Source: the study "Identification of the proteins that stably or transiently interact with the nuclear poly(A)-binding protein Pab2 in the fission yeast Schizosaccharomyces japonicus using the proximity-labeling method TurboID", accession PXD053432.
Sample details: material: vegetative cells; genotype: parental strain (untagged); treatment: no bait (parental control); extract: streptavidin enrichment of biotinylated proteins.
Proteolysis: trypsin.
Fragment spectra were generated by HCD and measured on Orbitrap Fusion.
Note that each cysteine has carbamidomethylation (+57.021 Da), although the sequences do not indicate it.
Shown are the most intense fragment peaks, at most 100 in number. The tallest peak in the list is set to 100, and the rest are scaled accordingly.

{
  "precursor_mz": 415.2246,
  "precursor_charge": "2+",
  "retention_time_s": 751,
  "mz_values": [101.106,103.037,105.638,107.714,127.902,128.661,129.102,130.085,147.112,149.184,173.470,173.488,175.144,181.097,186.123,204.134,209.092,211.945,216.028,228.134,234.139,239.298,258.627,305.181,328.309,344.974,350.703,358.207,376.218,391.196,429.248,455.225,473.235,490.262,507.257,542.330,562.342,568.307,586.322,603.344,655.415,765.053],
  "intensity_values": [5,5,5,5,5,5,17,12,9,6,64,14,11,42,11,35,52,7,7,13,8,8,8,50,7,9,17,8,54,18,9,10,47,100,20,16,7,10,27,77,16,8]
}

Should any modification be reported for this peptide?
No, there is none to report.

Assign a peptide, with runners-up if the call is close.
{"EPLNATGK": "99%"}

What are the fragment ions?
490.262: y5
603.344: y6
376.218: y4
209.092: b2-18
305.181: y3
473.235: y5-17
204.134: y2
586.322: y6-17
507.257: b5-18
129.102: y1-18
350.703: y7^2
228.134: int(LN)
130.085: y1-17
186.123: y2-18
147.112: y1
358.207: y4-18
101.106: immonium K